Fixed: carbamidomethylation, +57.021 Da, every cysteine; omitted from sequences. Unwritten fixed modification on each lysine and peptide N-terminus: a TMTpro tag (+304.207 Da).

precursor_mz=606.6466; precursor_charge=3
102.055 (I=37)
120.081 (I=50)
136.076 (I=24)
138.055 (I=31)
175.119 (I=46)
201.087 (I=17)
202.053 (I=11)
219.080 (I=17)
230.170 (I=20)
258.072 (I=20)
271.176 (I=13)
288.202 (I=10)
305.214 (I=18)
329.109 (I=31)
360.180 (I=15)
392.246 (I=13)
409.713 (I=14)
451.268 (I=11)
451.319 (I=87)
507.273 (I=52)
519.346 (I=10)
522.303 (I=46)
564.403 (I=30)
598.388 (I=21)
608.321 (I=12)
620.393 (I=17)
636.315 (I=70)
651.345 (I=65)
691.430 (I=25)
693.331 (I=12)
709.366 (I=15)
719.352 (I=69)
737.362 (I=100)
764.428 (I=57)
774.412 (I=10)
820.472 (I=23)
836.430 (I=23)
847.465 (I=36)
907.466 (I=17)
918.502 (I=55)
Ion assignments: imm E at 102.055 | imm Y at 136.076 | y1 at 175.119 | EA internal at 201.087 | AM[+15.9949] internal at 219.080 | y2-NH3 at 271.176 | y2 at 288.202 | intact tag at 305.214 | b1 at 392.246 | y3 at 451.268 | b2 at 507.273 | y4 at 522.303 | a3 at 608.321 | b3 at 636.315 | y5 at 651.345 | a4 at 709.366 | b4-H2O at 719.352 | b4 at 737.362 | y6 at 764.428 | b5 at 836.430 | y7-CH4SO at 847.465 | b6 at 907.466 | y8-CH4SO at 918.502
Candidate: SDETVAM[+15.9949]IEAYLR
Confidence: 0.99
Runners-up: nothing close
Chemical formula: C72[13C]7H129N17[15N]2O27S
Theoretical neutral mass: 1816.9202 Da
Precursor mass error: -1.2 ppm
Bonds covered: 12 of 12
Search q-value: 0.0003

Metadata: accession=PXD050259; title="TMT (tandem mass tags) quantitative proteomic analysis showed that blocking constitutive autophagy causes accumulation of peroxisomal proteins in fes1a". Derived from Arabidopsis thaliana. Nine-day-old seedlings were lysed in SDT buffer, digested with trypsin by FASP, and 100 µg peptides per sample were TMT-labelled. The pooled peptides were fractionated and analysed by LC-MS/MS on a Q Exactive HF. The proteins underwent trypsin digestion. Run on Q Exactive HF, fragmented with HCD.